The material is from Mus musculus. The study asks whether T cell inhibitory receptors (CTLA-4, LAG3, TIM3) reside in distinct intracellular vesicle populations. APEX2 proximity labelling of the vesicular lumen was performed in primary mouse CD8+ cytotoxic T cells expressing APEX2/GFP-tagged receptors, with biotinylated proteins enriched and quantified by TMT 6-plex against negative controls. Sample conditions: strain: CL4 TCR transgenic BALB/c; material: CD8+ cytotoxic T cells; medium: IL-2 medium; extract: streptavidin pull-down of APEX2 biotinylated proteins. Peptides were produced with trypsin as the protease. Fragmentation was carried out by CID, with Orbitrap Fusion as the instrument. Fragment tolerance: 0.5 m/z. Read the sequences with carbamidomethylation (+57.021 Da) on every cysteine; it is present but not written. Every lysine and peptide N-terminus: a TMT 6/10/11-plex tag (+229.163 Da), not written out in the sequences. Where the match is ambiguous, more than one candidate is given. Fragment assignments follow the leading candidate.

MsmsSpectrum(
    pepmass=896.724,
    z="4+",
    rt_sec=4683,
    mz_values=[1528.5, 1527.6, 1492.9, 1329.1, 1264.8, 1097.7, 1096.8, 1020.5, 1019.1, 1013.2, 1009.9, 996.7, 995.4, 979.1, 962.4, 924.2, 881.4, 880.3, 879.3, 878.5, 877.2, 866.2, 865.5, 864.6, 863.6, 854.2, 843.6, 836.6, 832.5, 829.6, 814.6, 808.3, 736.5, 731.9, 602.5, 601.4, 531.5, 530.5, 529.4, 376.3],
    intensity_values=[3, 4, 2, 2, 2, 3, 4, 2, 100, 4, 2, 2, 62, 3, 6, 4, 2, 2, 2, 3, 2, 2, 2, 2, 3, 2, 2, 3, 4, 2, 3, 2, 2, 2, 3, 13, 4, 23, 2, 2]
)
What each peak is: 530.5 [y3]; 531.5 [y3 iso1]; 601.4 [y4]; 602.5 [y4 iso1]; 962.4 [b22^3]; 979.1 [b13^2]; 995.4 [b23^3]; 1019.1 [b24^3]
Putative peptide: N(+0.98)HKEEMSQLTGQNSGDVNVEINVAPGK
ID confidence: 0.40
Runners-up: NHKEEMSQLTGQN(+0.98)SGDVNVEINVAPGK (confidence 0.20); NHKEEMSQ(+0.98)LTGQNSGDVNVEINVAPGK (confidence 0.15); NHKEEMSQLTGQ(+0.98)NSGDVNVEINVAPGK (confidence 0.05); other (confidence 0.20)
The doubt is over which residue is modified.
Observed mass: 3582.867 Da